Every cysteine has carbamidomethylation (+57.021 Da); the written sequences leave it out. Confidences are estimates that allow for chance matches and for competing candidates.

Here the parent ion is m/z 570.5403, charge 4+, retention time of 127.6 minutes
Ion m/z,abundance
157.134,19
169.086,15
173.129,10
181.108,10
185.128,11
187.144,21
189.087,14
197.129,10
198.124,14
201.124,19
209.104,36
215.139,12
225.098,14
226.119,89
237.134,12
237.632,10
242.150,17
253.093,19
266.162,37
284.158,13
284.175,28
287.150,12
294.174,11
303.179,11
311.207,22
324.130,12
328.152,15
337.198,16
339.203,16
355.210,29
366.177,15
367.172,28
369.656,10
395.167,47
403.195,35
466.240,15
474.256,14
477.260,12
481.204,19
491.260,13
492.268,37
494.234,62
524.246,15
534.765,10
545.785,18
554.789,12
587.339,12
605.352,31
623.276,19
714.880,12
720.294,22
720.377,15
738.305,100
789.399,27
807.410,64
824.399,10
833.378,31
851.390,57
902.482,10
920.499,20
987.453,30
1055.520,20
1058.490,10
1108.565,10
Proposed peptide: no reliable match

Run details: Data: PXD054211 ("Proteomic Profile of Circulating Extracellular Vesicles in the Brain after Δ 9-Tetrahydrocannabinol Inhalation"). Material from Rattus norvegicus was analysed. The sample: strain: Wistar; material: cerebrospinal fluid extracellular vesicles; extract: size-exclusion EV isolation, RIPA lysis, tryptic digest. Digestion protease: trypsin. Data acquired on Q Exactive HF-X.